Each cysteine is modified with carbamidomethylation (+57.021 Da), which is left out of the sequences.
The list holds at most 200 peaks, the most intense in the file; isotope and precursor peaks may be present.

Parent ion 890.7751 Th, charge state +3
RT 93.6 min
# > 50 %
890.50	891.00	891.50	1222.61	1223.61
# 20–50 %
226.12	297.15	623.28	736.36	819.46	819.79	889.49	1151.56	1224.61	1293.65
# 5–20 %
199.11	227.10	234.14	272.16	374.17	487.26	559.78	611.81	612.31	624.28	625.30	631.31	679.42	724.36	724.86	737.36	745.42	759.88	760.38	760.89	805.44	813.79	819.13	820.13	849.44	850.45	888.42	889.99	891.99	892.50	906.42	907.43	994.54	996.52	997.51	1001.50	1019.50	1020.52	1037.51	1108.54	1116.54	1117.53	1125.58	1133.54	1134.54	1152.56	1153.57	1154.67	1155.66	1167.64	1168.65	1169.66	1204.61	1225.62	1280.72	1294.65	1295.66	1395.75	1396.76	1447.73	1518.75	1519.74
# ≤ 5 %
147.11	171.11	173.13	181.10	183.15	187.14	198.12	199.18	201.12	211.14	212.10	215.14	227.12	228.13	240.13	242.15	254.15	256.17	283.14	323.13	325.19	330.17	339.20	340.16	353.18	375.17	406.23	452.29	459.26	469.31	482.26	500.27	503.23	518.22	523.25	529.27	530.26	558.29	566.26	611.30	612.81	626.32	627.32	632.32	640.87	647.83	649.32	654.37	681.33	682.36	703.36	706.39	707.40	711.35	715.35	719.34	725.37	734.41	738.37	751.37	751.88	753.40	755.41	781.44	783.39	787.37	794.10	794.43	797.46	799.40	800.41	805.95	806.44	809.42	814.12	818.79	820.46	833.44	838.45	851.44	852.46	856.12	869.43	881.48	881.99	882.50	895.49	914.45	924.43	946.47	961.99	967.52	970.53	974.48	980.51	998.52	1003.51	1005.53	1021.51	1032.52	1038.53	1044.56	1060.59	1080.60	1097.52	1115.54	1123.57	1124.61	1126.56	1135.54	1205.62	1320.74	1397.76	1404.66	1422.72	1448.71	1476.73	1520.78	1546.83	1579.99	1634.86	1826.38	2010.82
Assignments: 147.11 y1, 234.14 y2, 406.23 y4, 566.26 y5, 623.28 y6, 849.44 y8, 996.52 y9, 1222.61 y11, 611.81 y11^2, 1293.65 y12, 711.35 y13^2, 1518.75 y14, 759.88 y14^2, 199.11 b2, 649.32 b6, 924.43 b9, 1037.51 b10, 1151.56 b11, 719.34 y7-NH3, 1108.54 y10-NH3, 1204.61 y11-H2O, 1404.66 y13-NH3, 751.37 y14-NH3^2, 181.10 b2-H2O, 518.22 b5-H2O, 631.31 b6-H2O, 906.42 b9-H2O, 1019.50 b10-H2O, 1133.54 b11-H2O, 1134.54 b11-NH3, 171.11 a2, 1123.57 a11, 173.13 internal SI-CO, 187.14 internal TL-CO, 198.12 internal PQ-CO, 201.12 internal SI, 212.10 internal NP, 215.14 internal TL, 226.12 internal PQ, 227.10 internal PE, 228.13 internal LN, 297.15 internal PQA, 325.19 internal LNP, 340.16 internal NPQ, 374.17 internal PEF, 487.26 internal PEFI, 523.25 internal PQAPE, 227.12 internal PQ+i, 375.17 internal PEF+i, 612.31 y11^2+i, 612.81 y11^2+2i, 624.28 y6+i, 632.32 b6-H2O+i, 907.43 b9-H2O+i, 1038.53 b10+i, 1135.54 b11-NH3+i, 1152.56 b11+i, 1153.57 b11+2i, 1205.62 y11-H2O+i, 1223.61 y11+i, 1224.61 y11+2i, 1225.62 y11+3i, 1294.65 y12+i, 1295.66 y12+2i, 1519.74 y14+i
Call: TPSYSISSTLNPQAPEFILGCTASK picked at isotope +1 (90%)
Modifications: only the fixed ones | Molecular formula: C117H185N29O40S | Calculated mass: 2668.3054 Da | Matched intensity: 42% | Measured neutral mass: 2669.303 Da (M+1 peak) | Stretches of unproven order: T1-P2, S3-I6, S7-T9, P15-E16, T22-A23

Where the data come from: Derived from Homo sapiens. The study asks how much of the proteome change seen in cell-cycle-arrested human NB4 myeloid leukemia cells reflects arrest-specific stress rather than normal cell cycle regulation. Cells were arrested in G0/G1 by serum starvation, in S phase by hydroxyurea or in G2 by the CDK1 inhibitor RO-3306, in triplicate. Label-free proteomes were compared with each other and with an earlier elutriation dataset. Protein digestion was performed with trypsin. The data were collected using HCD fragmentation.